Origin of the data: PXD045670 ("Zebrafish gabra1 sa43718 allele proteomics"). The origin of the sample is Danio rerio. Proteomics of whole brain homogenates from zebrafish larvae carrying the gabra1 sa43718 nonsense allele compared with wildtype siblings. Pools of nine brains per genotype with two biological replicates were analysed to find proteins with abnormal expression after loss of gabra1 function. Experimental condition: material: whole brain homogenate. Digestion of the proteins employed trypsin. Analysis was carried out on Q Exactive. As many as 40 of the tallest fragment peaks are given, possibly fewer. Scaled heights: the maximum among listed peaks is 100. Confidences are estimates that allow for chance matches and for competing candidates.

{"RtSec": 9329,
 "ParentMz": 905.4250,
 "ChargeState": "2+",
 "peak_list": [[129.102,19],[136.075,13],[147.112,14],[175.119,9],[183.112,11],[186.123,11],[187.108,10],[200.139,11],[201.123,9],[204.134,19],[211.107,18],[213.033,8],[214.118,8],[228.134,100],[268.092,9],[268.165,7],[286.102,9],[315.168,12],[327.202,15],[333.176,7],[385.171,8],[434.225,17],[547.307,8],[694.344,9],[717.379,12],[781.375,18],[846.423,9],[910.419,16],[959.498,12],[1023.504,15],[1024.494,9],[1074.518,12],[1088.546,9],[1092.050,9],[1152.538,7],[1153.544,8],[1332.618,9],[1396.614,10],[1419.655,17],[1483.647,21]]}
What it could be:
1) LNVSDEELESM(+15.99)LTEGK | 0.99
Mods: oxidation on M11; Monoisotopic mass: 1808.8350 Da; Backbone bonds with an ion: 13 of 15; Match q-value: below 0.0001; Protein: Myosin light chain 2 Mlc2a (myl7, Q801M3); Order taken from the database: L1-N2, D5-E6
Annotated peaks:
- y_1-H2O, 129.102
- y_1, 147.112
- y_2-H2O, 186.123
- y_2-NH3, 187.108
- a_2, 200.139
- y_2, 204.134
- b_2-NH3, 211.107
- int NV, 214.118
- b_2, 228.134
- y_3-H2O, 315.168
- b_3, 327.202
- y_3, 333.176
- y_4, 434.225
- y_5, 547.307
- y_6, 694.344
- y_7-CH4SO, 717.379
- y_7, 781.375
- y_8-CH4SO, 846.423
- y_8, 910.419
- y_9-CH4SO, 959.498
- y_9, 1023.504
- y_10-CH4SO, 1088.546
- y_10, 1152.538
- y_10 isotope, 1153.544
- y_12-CH4SO, 1332.618
- y_12, 1396.614
- y_13-CH4SO, 1419.655
- y_13, 1483.647